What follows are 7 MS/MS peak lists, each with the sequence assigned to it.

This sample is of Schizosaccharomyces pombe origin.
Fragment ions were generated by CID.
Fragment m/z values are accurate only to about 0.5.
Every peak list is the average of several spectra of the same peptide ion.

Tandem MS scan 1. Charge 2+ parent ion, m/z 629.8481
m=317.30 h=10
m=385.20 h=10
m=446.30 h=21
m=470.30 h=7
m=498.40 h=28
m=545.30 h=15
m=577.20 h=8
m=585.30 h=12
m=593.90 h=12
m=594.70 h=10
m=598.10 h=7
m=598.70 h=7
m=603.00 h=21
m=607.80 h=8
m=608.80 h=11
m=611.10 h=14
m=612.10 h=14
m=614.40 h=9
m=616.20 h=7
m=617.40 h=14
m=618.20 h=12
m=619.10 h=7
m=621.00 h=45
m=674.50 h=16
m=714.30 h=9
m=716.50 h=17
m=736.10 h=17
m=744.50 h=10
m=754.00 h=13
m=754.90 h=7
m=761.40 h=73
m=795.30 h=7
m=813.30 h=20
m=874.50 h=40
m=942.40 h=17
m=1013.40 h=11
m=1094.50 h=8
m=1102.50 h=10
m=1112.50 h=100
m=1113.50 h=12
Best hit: GVDILSEVEAVK, probability 0.99
Modified residues: none
Source protein: SAGA complex/transcription factor TFIID complex subunit Taf5 (taf5, O13282)
Order taken from the database: G1-V2, D3-I4
Matched peaks:
y(3) 317.30
y(4) 446.30
y(5) 545.30
y(6) 674.50
y(7) 761.40
y(8) 874.50
y(10) 1102.50
b(4) 385.20
b(5) 498.40
b(6) 585.30
b(7) 714.30
b(8) 813.30
b(9) 942.40
b(10) 1013.40
b(11) 1112.50
b(8)-H2O 795.30
b(11)-H2O 1094.50
a(5) 470.30
parent-H2O²⁺ 621.00
b(11)+i 1113.50

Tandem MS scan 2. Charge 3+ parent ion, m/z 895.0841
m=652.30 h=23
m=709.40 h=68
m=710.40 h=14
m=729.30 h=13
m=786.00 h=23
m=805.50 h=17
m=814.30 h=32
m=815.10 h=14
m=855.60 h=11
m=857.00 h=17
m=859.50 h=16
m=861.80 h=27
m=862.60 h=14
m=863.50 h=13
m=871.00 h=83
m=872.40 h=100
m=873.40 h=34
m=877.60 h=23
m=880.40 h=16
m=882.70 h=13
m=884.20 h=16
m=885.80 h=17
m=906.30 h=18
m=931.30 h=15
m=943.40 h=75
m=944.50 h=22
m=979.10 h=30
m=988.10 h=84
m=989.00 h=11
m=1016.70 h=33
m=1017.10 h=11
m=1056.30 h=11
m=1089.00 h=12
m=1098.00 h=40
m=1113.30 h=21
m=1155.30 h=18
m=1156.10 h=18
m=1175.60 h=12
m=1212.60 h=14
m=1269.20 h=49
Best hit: ADILHQC(+57.02)DIM(+15.99)EDLGIAYGYDNLK, probability 0.99
Modified residues: carbamidomethylation on C7 and oxidation on M10
Source protein: Phenylalanine--tRNA ligase beta subunit (frs1, O42849)
Order taken from the database: A1-D12, D20-N21
Matched peaks:
y(5) 652.30
y(6) 709.40
y(7) 872.40
y(8) 943.40
b(12)²⁺ 729.30
b(13)²⁺ 786.00
b(14)²⁺ 814.30
b(15)²⁺ 871.00
b(16)²⁺ 906.30
b(17)²⁺ 988.10
b(18)²⁺ 1016.70
b(19)²⁺ 1098.00
b(21)²⁺ 1212.60
b(22)²⁺ 1269.20
y(15)-H2O²⁺ 857.00
b(14)-H2O²⁺ 805.50
b(17)-H2O²⁺ 979.10
b(19)-H2O²⁺ 1089.00
y(6)+i 710.40
y(7)+i 873.40
y(8)+i 944.50

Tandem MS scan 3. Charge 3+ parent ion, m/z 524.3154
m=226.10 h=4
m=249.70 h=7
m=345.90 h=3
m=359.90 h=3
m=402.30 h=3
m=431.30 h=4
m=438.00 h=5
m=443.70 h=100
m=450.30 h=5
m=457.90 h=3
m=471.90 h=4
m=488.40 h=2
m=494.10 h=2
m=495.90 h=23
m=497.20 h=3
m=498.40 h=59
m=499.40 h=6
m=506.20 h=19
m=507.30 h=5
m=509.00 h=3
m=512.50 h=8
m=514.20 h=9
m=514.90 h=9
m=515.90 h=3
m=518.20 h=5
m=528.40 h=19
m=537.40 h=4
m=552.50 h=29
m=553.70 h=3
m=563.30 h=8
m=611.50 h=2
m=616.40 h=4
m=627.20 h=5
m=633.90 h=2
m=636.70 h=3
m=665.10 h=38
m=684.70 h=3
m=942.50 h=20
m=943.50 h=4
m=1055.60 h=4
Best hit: ELPQIEHILPLLR, probability 0.99
Modified residues: none
Source protein: ATP-dependent RNA helicase mtr4 (mtr4, O14232)
Order taken from the database: E1-L2, H7-I8, P10-R13
Matched peaks:
y(4) 498.40
y(4)²⁺ 249.70
y(5) 611.50
y(7)²⁺ 431.30
y(8)²⁺ 495.90
y(9)²⁺ 552.50
y(10)²⁺ 616.40
y(11)²⁺ 665.10
y(11)³⁺ 443.70
b(9)²⁺ 537.40
b(4)-H2O 450.30
b(5)-H2O 563.30
b(8)-H2O 942.50
b(9)-H2O 1055.60
b(9)-H2O²⁺ 528.40
y(4)+i 499.40

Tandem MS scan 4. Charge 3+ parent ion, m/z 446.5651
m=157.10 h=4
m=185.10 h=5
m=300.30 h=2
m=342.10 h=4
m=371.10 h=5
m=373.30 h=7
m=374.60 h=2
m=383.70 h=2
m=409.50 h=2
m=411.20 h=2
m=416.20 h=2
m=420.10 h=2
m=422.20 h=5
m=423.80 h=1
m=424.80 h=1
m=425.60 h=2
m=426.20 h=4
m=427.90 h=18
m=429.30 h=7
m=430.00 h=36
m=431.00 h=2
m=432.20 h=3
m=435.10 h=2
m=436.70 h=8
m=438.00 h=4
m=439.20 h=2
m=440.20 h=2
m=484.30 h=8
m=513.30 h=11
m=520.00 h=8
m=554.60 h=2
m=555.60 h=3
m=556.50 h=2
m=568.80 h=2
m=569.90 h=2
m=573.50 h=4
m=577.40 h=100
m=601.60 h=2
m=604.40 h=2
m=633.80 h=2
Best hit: ALDALIHQDADR, probability 0.99
Modified residues: none
Source protein: N-terminal acetyltransferase B complex subunit arm1 (arm1, Q9Y809)
Order taken from the database: A1-L2, A4-L5, I6-R12
Matched peaks:
y(7)²⁺ 427.90
y(9)²⁺ 520.00
y(10)²⁺ 577.40
b(2) 185.10

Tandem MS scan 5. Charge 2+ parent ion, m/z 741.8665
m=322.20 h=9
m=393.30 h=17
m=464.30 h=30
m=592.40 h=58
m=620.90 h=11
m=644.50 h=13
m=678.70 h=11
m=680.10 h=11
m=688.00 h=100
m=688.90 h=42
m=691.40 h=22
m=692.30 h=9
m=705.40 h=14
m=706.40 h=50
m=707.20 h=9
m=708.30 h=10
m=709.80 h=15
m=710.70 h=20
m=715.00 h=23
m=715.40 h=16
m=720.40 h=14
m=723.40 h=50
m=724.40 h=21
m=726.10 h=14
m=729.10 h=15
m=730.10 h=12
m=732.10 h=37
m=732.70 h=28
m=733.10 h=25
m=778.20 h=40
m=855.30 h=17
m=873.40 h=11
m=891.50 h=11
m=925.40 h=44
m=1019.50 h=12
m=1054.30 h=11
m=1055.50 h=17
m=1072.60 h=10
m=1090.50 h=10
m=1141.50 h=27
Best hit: ELVSEFSVQAAM(+15.99)R, probability 0.99
Modified residues: oxidation on M12
Source protein: ARS-binding protein 1 (abp1, P49777)
Order taken from the database: E1-L2, M12-R13
Matched peaks:
y(2) 322.20
y(3) 393.30
y(4) 464.30
y(5) 592.40
y(6) 691.40
y(7) 778.20
y(8) 925.40
y(9) 1054.30
y(10) 1141.50
y(11)²⁺ 620.90
b(6) 705.40
b(8) 891.50
b(9) 1019.50
b(10) 1090.50
b(8)-H2O 873.40
b(10)-H2O 1072.60
y(6)+i 692.30

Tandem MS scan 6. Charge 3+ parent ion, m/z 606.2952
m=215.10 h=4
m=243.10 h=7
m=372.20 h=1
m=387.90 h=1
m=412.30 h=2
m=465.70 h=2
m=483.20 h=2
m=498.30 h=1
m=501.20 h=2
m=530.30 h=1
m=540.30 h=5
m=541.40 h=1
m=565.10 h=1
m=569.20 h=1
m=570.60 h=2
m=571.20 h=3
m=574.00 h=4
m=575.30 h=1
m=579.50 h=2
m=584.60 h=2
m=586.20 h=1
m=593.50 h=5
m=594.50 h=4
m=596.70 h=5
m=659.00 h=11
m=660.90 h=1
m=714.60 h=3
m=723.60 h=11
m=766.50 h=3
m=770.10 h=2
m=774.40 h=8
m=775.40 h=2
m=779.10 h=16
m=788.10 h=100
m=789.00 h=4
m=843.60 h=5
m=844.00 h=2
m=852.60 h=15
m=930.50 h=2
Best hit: IEEELGSEGVYAGAHAGK, probability 0.99
Modified residues: none
Source protein: Enolase 1-1 (eno101, P40370)
Order taken from the database: E4-G6, S7-E8, G9-V10, Y11-A12, G13-K18
Matched peaks:
y(6) 540.30
y(8) 774.40
y(10) 930.50
y(12)²⁺ 574.00
y(15)²⁺ 723.60
y(16)²⁺ 788.10
y(17)²⁺ 852.60
b(2) 243.10
y(16)-H2O²⁺ 779.10
y(17)-H2O²⁺ 843.60
a(2) 215.10
y(14)²⁺ or b(13)-H2O²⁺ 659.00
y(6)+i 541.40
y(8)+i 775.40

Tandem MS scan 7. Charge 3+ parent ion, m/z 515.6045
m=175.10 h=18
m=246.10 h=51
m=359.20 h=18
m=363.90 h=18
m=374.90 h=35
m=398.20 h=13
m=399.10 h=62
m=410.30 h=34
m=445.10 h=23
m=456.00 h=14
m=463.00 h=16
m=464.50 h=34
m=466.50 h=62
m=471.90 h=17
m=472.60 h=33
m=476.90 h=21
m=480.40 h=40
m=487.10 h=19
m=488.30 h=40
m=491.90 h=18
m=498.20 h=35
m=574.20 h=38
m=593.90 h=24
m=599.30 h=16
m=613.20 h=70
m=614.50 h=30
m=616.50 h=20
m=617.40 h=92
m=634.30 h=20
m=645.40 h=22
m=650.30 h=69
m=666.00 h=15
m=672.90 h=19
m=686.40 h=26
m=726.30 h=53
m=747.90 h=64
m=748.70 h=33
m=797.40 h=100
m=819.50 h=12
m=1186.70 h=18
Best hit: AELDALLAMEELAR, probability 0.99
Modified residues: none
Source protein: Small COPII coat GTPase sar1 (sar1, Q01475)
Order taken from the database: A1-E2, D4-L6
Matched peaks:
y(1) 175.10
y(2) 246.10
y(3) 359.20
y(4) 488.30
y(5) 617.40
y(6)²⁺ 374.90
y(7) 819.50
y(7)²⁺ 410.30
y(8)²⁺ 466.50
y(11)²⁺ 616.50
y(12)²⁺ 672.90
b(6) 613.20
b(7) 726.30
b(7)²⁺ 363.90
b(8) 797.40
b(8)²⁺ 399.10
b(9)²⁺ 464.50
b(11) 1186.70
b(11)²⁺ 593.90
b(12)²⁺ 650.30
y(5)-H2O 599.30
b(9)-H2O²⁺ 456.00